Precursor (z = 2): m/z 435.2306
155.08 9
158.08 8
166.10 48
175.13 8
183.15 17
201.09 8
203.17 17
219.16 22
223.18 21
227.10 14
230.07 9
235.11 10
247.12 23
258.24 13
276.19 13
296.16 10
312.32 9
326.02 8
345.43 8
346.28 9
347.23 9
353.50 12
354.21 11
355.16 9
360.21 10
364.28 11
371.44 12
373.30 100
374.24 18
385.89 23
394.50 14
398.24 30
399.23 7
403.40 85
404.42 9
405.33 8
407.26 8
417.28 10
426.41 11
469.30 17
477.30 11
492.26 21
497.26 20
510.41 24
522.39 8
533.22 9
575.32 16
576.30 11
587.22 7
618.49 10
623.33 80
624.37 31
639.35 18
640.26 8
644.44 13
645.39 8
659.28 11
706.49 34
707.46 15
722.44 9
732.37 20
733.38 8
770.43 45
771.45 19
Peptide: VM(+15.99)LHPEK
P(correct): 99%
Other possibilities: none found
Modified residues: oxidation on M2
Calculated mass: 868.4477 Da
Mass error: -1.2 ppm
Share of listed intensity explained: 41%
Bonds covered: 5 of 6
Residues the ladder does not order: E6-K7
Matched peaks: 219.16 = a2; 247.12 = b2; 276.19 = y2; 312.32 = y5^2; 360.21 = b3; 373.30 = y3; 374.24 = y3 M+1; 385.89 = y6^2; 426.41 = precursor-H2O^2; 492.26 = y4-H2O; 497.26 = b4; 510.41 = y4; 623.33 = y5; 624.37 = y5 M+1; 770.43 = y6; 771.45 = y6 M+1

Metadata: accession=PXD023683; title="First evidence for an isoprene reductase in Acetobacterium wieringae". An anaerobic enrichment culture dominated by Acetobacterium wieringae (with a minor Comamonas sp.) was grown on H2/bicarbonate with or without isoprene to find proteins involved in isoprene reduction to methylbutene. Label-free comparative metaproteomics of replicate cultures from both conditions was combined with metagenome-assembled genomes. Sample details: organism: enrichment culture (Acetobacterium wieringae and Comamonas sp.); material: cells; medium: H2/bicarbonate minimal medium; treatment: no isoprene; time: 10 days. The digesting enzyme was trypsin. Instrument: Orbitrap Fusion Lumos (fragmentation by HCD). Fragment tolerance: 0.5 m/z.